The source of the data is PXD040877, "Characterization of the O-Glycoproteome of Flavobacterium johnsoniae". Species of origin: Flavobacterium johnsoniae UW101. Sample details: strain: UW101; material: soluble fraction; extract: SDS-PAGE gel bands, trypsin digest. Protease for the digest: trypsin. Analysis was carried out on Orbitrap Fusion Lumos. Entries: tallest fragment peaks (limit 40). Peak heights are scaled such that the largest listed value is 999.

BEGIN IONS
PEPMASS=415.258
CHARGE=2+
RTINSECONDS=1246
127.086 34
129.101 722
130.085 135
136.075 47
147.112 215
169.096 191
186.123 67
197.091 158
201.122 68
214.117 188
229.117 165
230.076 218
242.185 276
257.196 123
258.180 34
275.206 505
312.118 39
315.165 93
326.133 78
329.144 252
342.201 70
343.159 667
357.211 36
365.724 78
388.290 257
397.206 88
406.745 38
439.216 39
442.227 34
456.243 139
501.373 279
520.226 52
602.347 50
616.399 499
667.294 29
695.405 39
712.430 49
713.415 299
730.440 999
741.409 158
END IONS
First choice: VNDLLKK
Match confidence: 99%
Competing matches: n/a
Chemical formula: C37H68N10O11; Calculated mass: 828.5069 Da; Backbone bonds with an ion: 6 of 6; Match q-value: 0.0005; Source protein: Periplasmic beta-glucosidase (Fjoh_1567, A5FJM5); Position in protein: 27-33; Observed mass: 828.501 Da; Order taken from the database: none
Peak assignments: 129.101 y1-H2O, 130.085 y1-NH3, 147.112 y1, 186.123 a2, 197.091 b2-NH3, 201.122 int DL-CO, 214.117 b2, 229.117 int DL, 230.076 int ND, 242.185 int LK, 257.196 y2-H2O, 258.180 y2-NH3, 275.206 y2, 312.118 b3-NH3, 329.144 b3, 342.201 int DLL, 343.159 int NDL, 357.211 y6-NH3^2, 365.724 y6^2, 388.290 y3, 406.745 p-NH3^2, 442.227 b4, 456.243 int NDLL, 501.373 y4, 616.399 y5, 712.430 y6-H2O, 713.415 y6-NH3, 730.440 y6